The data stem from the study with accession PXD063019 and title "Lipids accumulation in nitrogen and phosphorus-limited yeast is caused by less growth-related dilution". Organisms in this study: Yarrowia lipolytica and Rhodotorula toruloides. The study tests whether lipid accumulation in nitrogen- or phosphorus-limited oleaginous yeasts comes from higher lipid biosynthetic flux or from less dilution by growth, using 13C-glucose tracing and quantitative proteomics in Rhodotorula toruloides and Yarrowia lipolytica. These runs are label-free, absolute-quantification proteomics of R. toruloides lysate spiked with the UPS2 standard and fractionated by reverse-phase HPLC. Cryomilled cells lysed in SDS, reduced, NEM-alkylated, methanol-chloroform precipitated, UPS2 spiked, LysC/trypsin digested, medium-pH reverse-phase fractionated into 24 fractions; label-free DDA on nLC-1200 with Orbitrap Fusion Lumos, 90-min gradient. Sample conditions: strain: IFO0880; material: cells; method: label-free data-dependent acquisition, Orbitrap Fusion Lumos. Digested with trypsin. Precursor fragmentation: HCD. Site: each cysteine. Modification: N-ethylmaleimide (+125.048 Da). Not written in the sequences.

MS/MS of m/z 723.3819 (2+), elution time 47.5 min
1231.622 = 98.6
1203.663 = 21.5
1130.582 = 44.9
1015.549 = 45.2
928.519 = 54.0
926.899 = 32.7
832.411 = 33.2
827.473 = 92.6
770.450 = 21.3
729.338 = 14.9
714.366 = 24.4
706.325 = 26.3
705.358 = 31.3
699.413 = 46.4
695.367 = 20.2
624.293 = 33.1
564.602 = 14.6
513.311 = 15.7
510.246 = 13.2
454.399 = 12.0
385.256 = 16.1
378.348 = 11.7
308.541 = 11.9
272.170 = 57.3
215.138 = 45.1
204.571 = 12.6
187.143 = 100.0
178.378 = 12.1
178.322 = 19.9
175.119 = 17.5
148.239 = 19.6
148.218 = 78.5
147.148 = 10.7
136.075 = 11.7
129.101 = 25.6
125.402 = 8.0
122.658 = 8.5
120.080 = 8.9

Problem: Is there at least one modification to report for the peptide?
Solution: The answer is no.

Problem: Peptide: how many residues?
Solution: Peptide length = 14 residues.

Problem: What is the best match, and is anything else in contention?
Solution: TITDSTGASVQIPR
Match probability: 0.99

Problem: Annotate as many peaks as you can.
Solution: y1 = 175.119, y2 = 272.170, y3 = 385.256, y4 = 513.311, y6 = 699.413, y7 = 770.450, y8 = 827.473, y9 = 928.519, y10 = 1015.549, y11 = 1130.582, y12 = 1231.622, b2 = 215.138, b8-H2O = 729.338, a2 = 187.143, precursor-H2O^2 = 714.366

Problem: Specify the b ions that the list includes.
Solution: b2.